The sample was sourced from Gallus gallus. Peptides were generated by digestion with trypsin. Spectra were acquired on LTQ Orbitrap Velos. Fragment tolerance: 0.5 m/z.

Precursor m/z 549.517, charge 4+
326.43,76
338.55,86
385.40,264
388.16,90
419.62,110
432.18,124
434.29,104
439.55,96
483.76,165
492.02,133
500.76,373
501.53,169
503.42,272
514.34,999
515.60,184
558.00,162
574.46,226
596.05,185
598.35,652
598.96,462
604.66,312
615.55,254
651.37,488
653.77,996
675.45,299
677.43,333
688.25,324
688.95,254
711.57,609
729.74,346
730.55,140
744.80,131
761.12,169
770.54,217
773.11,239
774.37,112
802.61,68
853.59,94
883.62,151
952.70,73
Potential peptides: {"RLDEHWENDPEVTAAKER": 0.99}
Modified residues: none
Share of listed intensity explained: 54%
Cleavages seen: 9 of 17
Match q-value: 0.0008
Measured neutral mass: 2194.039 Da
Identified fragments:
326.43,76 "b5^2+"
338.55,86 "y6^2+"
385.40,264 "b3"
388.16,90 "unassigned"
419.62,110 "unassigned"
432.18,124 "unassigned"
434.29,104 "unassigned"
439.55,96 "unassigned"
483.76,165 "b7^2+"
492.02,133 "y9-H2O^2+"
500.76,373 "y9^2+"
501.53,169 "unassigned"
503.42,272 "y4"
514.34,999 "b4"
515.60,184 "unassigned"
558.00,162 "unassigned"
574.46,226 "y5"
596.05,185 "unassigned"
598.35,652 "b9^2+"
598.96,462 "unassigned"
604.66,312 "y15^3+"
615.55,254 "y11^2+"
651.37,488 "b5"
653.77,996 "unassigned"
675.45,299 "y6"
677.43,333 "unassigned"
688.25,324 "unassigned"
688.95,254 "unassigned"
711.57,609 "b11^2+"
729.74,346 "unassigned"
730.55,140 "unassigned"
744.80,131 "unassigned"
761.12,169 "b12^2+"
770.54,217 "unassigned"
773.11,239 "y13^2+"
774.37,112 "unassigned"
802.61,68 "b13-H2O^2+"
853.59,94 "unassigned"
883.62,151 "unassigned"
952.70,73 "unassigned"